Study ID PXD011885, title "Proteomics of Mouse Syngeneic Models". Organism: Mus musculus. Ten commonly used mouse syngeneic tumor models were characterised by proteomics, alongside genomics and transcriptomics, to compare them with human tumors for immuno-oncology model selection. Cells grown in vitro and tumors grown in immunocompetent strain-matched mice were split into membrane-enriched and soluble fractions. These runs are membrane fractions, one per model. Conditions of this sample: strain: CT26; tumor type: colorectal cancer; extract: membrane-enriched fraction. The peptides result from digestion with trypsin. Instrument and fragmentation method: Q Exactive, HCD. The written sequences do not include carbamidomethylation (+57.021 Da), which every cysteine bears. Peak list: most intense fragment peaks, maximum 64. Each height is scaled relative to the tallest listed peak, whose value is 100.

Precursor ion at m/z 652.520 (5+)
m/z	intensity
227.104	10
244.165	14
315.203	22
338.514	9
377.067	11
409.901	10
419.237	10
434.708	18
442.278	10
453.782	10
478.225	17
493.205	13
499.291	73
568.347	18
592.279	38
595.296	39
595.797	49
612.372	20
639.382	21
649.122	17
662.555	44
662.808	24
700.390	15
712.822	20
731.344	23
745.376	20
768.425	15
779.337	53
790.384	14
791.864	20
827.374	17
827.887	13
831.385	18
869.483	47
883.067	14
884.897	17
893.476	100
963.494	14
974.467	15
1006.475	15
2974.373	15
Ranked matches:
- RPFTNDHSLDEGMGLVHSNTATEHIPSPAK [very likely, 90%]
Modified residues: none | Theoretical neutral mass: 3257.5524 Da | Share of listed intensity explained: 35% | Bond coverage: 9 of 29 | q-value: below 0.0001 | Protein's organism: Mus musculus | Measured neutral mass: 3257.564 Da | Residues the ladder does not order: R1-D6, L9-D10, E11-G14, L15-V16, H17-H24, P26-S27, P28-K30
Ion assignments:
227.104	10	?
244.165	14	?
315.203	22	y3
338.514	9	?
377.067	11	?
409.901	10	?
419.237	10	?
434.708	18	b7^2
442.278	10	?
453.782	10	?
478.225	17	b8^2
493.205	13	?
499.291	73	y5
568.347	18	?
592.279	38	b10^2
595.296	39	?
595.797	49	?
612.372	20	y6
639.382	21	?
649.122	17	precursor-17^5
662.555	44	?
662.808	24	?
700.390	15	?
712.822	20	?
731.344	23	b6
745.376	20	y14^2
768.425	15	?
779.337	53	b14^2
790.384	14	?
791.864	20	?
827.374	17	b15-17^2
827.887	13	?
831.385	18	?
869.483	47	?
883.067	14	b24^3
884.897	17	?
893.476	100	?
963.494	14	?
974.467	15	?
1006.475	15	?
2974.373	15	?